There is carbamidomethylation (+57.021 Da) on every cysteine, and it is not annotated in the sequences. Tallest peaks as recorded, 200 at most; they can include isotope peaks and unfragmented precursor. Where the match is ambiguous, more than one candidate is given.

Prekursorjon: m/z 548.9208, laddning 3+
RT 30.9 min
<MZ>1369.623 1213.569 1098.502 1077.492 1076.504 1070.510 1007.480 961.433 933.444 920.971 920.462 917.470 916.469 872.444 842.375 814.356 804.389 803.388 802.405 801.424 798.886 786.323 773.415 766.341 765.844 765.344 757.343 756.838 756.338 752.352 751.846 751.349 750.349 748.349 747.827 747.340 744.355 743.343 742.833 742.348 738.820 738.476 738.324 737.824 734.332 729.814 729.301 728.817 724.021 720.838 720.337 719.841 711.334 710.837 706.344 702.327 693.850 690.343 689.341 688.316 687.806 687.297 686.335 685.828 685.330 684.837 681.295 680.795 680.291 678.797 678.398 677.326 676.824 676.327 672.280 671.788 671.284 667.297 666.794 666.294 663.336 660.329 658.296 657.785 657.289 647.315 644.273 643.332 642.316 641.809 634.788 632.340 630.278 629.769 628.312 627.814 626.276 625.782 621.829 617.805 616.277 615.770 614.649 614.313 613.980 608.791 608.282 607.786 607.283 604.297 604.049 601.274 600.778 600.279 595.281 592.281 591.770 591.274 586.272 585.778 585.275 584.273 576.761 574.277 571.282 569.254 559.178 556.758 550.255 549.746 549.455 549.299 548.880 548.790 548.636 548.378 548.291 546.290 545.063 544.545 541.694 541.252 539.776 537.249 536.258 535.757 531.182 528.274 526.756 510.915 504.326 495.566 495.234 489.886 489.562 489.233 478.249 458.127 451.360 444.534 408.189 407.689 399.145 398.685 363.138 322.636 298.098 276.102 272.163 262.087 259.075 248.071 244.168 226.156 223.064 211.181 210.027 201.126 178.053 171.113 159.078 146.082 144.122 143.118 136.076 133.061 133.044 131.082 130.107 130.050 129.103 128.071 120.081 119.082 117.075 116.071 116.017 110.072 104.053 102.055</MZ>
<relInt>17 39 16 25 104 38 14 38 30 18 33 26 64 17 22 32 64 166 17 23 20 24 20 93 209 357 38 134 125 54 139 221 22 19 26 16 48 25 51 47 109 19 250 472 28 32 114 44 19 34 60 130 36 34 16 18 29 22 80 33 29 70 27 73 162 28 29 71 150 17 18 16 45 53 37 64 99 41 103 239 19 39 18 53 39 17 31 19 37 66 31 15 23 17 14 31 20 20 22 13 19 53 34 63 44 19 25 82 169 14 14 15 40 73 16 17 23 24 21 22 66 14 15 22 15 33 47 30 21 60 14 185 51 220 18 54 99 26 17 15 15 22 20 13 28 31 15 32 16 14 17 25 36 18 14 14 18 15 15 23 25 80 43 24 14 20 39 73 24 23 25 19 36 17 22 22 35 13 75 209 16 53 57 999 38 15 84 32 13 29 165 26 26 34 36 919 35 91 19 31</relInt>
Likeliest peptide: GITCHCINGRLSCP (99%)
Modified residues: only the fixed ones
Elemental formula: C65H109N23O21S3
Monoisotopic mass: 1643.7331 Da
Error: +4.6 ppm
Cleavages seen: 11 of 13
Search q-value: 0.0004
Organism: Homo sapiens
Order not shown by the fragments: G1-I2, G9-R10
Fragment ions:
143.12: a2
116.07: y1
737.82: y12++
765.34: b13++
738.32: y12++ isotope
171.11: b2
765.84: b13++ isotope
607.28: y10++
803.39: y7
685.33: b12++
756.84: b13-NH3++
756.34: b13-H2O++
729.30: y12-NH3++
738.82: y12++ 2nd isotope
1076.50: y9
766.34: b13++ 2nd isotope
110.07: imm. H
133.04: imm. C(cam)
607.79: y10++ isotope
689.34: y6
276.10: y2
685.83: b12++ isotope
687.30: y11++
641.81: b11++
585.28: b10++
916.47: y8
804.39: y7 isotope
614.31: y5-H2O
144.12: a2 isotope
676.33: b12-H2O++
559.18: internal TCHC
676.82: b12-H2O++ isotope
728.82: y12-H2O++
399.15: internal TCH
1213.57: y10
298.10: internal CH
757.34: b13-NH3++ isotope
642.32: b11++ isotope
117.08: y1 isotope
244.17: a3
569.25: b5
686.34: b12++ 2nd isotope
917.47: y8 isotope
608.28: y10++ 2nd isotope
272.16: b3
262.09: internal TC
585.78: b10++ isotope
690.34: y6 isotope
842.38: b7
248.07: internal SC
678.80: y11-NH3++
677.33: b12-H2O++ 2nd isotope
458.13: internal CHC
576.76: b10-NH3++
363.14: y3
201.13: internal LS

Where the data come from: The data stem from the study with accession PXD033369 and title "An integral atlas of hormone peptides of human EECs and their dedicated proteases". The sample originates from Homo sapiens. Sample conditions: genotype: wild type. There was no protease digestion in this experiment. Acquisition was done on Orbitrap Exploris 480.